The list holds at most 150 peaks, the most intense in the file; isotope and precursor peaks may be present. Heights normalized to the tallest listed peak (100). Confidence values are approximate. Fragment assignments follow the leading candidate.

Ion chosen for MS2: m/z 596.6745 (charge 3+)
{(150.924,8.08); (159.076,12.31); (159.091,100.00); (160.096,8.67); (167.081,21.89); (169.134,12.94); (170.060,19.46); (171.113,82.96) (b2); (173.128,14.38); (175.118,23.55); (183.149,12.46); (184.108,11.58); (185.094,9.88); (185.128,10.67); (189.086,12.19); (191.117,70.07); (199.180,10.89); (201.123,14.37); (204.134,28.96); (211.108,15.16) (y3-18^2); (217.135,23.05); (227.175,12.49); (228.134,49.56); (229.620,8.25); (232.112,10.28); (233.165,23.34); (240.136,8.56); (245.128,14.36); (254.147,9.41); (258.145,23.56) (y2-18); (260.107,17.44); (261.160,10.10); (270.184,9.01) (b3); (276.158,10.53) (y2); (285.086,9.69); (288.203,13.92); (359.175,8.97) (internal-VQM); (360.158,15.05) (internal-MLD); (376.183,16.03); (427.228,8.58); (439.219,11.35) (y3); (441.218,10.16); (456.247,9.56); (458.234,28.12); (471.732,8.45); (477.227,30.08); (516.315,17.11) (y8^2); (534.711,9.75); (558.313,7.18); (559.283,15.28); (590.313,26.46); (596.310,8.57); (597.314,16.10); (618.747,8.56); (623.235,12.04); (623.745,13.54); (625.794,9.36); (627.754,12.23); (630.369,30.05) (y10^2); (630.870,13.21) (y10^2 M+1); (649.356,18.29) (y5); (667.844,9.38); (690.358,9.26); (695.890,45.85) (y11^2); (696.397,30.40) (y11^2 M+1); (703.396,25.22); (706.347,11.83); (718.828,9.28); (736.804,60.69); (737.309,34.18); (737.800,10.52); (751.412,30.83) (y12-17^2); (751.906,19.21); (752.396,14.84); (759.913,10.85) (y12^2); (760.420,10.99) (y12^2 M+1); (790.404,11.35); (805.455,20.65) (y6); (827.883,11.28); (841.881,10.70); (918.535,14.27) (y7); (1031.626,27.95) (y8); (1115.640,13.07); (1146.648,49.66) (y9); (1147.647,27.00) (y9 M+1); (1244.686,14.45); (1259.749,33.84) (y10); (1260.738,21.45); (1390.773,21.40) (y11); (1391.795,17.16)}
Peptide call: GIVQMLDLLRPIYEK
Chance of being right: 0.99
Mass error: +0.1 ppm; Bonds covered: 11 of 14; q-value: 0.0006; Protein's organism: Cupriavidus metallidurans; Neutral mass: 1787.002 Da; Order not shown by the fragments: G1-I2, P11-I12, E14-K15

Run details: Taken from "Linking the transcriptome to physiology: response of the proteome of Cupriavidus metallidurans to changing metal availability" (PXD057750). Species: Cupriavidus metallidurans CH34. Conditions of this sample: medium: Tris-buffered mineral salt medium with sodium gluconate. Enzymatic digestion was performed using trypsin. For these measurements the instrument was Orbitrap Exploris 480 and fragmentation was done by HCD.